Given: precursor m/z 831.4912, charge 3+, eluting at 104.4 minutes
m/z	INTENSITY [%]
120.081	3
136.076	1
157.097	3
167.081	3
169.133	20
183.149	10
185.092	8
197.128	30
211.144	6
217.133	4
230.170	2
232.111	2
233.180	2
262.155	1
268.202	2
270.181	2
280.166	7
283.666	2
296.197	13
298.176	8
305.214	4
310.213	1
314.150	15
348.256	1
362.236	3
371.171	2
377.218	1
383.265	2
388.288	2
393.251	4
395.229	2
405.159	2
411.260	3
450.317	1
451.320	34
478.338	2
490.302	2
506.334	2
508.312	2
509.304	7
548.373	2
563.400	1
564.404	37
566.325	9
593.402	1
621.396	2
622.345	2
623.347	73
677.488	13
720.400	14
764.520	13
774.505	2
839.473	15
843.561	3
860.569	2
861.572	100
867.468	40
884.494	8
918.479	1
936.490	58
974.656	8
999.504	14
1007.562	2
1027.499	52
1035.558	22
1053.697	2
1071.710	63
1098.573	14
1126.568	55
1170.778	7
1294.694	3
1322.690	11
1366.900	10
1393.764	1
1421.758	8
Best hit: (+304.21)-GFGGPFC(+57.02)VPVVPLPSILK(+304.21)
Est. probability: 0.99
Theoretical neutral mass: 2491.4522 Da | Intensity explained: 83% | Backbone bonds with an ion: 16 of 17 | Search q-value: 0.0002 | From protein: Reelin (Reln, P58751) | Location: 1790-1807 | Species: Rattus norvegicus | Order taken from the database: P9-V10
Matched peaks:
y1: 451.32
y2: 564.40
y3: 677.49
y4: 764.52
y5: 861.57
y6: 974.66
y7: 1071.71
y8: 1170.78
y10: 1366.90
b1: 362.24
b2: 509.30
b3: 566.33
b4: 623.35
b5: 720.40
b6: 867.47
b7: 1027.50
b8: 1126.57
b10: 1322.69
b11: 1421.76
y5-H2O: 843.56
y7-H2O: 1053.70
a6: 839.47
a7: 999.50
a8: 1098.57
a10: 1294.69
a11: 1393.76
int PS-CO: 157.10
int PS-H2O: 167.08
int VP-CO: 169.13
int PL-CO: 183.15
int PS: 185.09
int VP: 197.13
int PL: 211.14
int LPS-H2O: 280.17
int VPV: 296.20
int LPS: 298.18
int VPL: 310.21
int PVVP: 393.25
int PLPS: 395.23
int PFC(+57.02): 405.16
int LPSI: 411.26
int PVVPL: 506.33
int PLPSI: 508.31
int PLPSIL: 621.40
immonium F: 120.08
tag ion: 305.21

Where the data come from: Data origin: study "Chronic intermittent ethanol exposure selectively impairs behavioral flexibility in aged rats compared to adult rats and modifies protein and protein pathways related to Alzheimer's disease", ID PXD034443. Organism(s): Rattus norvegicus. Hippocampus homogenized in 8 M urea/HEPES by sonication, reduced with TCEP, alkylated with iodoacetamide, trypsin digested; TMTpro labelled, fractionated, phosphopeptides enriched for phospho runs; analysed on Q Exactive HF. Conditions of this sample: material: hippocampus; time: aged (70 weeks old at start); tmt mix: ethanol gavage and water gavage rats; fraction: 17. Enzymatic digestion was performed using trypsin. Run on Q Exactive HF.